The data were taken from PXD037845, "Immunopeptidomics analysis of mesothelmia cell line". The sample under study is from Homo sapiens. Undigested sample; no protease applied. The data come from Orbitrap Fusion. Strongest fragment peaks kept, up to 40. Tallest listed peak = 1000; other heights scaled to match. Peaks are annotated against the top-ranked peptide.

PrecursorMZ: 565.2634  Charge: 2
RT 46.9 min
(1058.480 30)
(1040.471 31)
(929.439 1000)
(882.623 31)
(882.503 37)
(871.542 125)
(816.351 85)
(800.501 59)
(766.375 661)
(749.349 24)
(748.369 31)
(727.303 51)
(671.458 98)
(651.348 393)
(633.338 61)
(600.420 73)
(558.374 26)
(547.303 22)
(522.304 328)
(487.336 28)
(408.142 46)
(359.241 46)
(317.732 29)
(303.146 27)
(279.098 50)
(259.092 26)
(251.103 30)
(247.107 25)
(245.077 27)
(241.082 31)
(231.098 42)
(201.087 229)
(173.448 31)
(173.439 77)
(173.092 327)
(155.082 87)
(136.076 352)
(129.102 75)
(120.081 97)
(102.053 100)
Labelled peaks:
mz,ion
359.24,y3 +RAL
522.30,y4 +Y
651.35,y5 +E
766.38,y6 +D
929.44,y7 +Y
1058.48,y8 +E
201.09,b2 +AE
633.34,y5-H2O
748.37,y6-H2O
749.35,y6-NH3
1040.47,y8-H2O
173.09,a2
245.08,int DE
251.10,int YD-CO
279.10,int YD
408.14,int EYD
136.08,immonium Y
First choice: AEYDEYRAL, near certain, 99%
Mods: none | Molecular formula: C50H72N12O18 | Calculated mass: 1128.5088 Da | Matched intensity: 74% | Backbone bonds with an ion: 6 of 8 | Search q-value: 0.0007 | Protein match: RNA polymerase II elongation factor ELL2 (ELL2, O00472) | Neutral mass: 1128.512 Da | Residues the ladder does not order: R7-L9